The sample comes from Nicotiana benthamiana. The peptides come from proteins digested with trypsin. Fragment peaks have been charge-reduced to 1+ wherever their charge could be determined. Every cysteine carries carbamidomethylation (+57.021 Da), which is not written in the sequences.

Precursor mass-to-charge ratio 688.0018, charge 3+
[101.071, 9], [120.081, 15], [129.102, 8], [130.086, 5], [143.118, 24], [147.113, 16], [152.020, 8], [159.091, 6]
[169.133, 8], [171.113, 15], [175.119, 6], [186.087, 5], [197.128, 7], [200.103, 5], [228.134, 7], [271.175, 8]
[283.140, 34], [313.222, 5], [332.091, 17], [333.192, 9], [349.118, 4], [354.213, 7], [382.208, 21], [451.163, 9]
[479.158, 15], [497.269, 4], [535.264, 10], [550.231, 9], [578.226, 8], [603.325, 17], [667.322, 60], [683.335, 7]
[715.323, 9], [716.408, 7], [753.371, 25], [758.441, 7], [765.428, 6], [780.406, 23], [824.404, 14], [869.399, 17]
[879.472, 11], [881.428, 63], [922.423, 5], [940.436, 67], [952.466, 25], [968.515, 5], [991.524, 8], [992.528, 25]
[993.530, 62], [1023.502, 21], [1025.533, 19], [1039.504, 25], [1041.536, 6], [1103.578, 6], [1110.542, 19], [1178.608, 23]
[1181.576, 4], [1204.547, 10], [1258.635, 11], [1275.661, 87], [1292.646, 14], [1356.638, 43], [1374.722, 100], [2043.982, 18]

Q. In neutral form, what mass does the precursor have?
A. Evaluating 3 × (m/z − 1.00728) gives 2060.984 Da.

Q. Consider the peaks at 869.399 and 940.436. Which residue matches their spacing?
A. For a gap of 71.037, the match is alanine (A), with residue mass 71.037.

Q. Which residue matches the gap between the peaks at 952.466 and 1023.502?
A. The residue matching the gap of 71.036 is alanine (A), residue mass 71.037.

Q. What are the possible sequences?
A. VAGLSDGDPGAVAAGAAFCSLR
How sure: fairly high, 90%
Competing matches: none

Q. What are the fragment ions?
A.
b_11 940.436
y_8 881.428
y_9 952.466
y_6 753.371
b_12 1039.504
a_2 143.118
y_10 1023.502
b_13 1110.542
b_10 869.399
b_2 171.113
imm. F 120.081
y_7 824.404
y_4 535.264
b_8 715.323
y_2-NH3 271.175
b_3 228.134
y_1 175.119
b_11-H2O 922.423
int. AAG 200.103
b_14 1181.576

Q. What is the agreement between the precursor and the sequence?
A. A theoretical m/z of 688.0056 puts the error at -5.5 ppm.

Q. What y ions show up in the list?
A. y1, y4, y6, y7, y8, y9 and y10.

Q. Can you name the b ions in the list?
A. b2, b3, b8, b10, b11, b12, b13 and b14.